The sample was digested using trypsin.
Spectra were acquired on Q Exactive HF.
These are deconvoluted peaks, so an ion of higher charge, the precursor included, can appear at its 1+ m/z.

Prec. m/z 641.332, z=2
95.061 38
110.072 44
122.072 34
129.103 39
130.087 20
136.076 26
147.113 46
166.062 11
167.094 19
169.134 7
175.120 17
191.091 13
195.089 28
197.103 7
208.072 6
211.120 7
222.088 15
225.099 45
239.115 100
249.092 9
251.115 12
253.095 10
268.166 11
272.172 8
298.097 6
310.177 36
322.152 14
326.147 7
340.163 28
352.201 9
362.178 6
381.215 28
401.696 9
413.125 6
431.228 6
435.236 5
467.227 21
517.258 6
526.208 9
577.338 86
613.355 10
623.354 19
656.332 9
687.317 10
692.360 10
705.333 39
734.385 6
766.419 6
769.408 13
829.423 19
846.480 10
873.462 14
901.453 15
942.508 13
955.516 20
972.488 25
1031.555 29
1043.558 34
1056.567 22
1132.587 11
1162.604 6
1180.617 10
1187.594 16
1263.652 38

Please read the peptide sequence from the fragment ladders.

For the precursor at m/z 641.332 in charge state 2+, the neutral mass is 1280.649 Da.

Starting from water plus a proton (19.018), the y series reads from the C-terminus:
y1 147.113: +128.095 = K
y2 310.177: +163.064 = Y
y3 381.215: +71.038 = A
y5 577.338: +196.123 = a gap (could be P + V, in either order)
y6 692.360: +115.022 = D
y7 829.423: +137.063 = H
y8 942.508: +113.085 = L/I
y9 1043.558: +101.050 = T
y10 1180.617: +137.059 = H
From the final y ion to the full peptide (MH+): 101.04 = T

b ladder as read from the N-terminus, with a proton (1.007) as the base:
b2 239.115: +238.108 = a gap (could be H + T, in either order)
b3 340.163: +101.048 = T
b? 705.333: +365.170 = an open gap
b? 901.453: +196.120 = a gap (could be P + V, in either order)
b? 972.488: +71.035 = A
Delta mass, final b ion to full peptide (MH+ minus water): 291.16 = a gap (could be K + Y, in either order)

So far the sequence reads THTLHD[196.120]AYK, with masses in place of the unread parts. Leu and Ile weigh the same, so both are written L.

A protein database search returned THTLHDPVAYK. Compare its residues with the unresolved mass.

PV weighs 196.121, for the gap of 196.120.
The peptide's calculated mass is 1280.651 Da.

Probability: 99%
What each peak is:
- y1+, 147.11
- y2+, 310.18
- y3+, 381.22
- y5+, 577.34
- y6+, 692.36
- y7+, 829.42
- y8+, 942.51
- y9+, 1043.56
- y10+, 1180.62
- b2+, 239.12
- b3+, 340.16
- b6+, 705.33
- b7++, 401.70
- b8+, 901.45
- b9+, 972.49
- y1-H2O+, 129.10
- y1-NH3+, 130.09
- y10-H2O+, 1162.60
- b3-H2O+, 322.15
- b4-H2O+, 435.24
- b6-H2O+, 687.32
- a2+, 211.12
- a8+, 873.46
- int(HD-CO), 225.10
- int(HD), 253.10
- int(PVA), 268.17
- int(HTL), 352.20
- int(PVAY), 431.23
- int(TLHD), 467.23
- H immonium, 110.07
- Y immonium, 136.08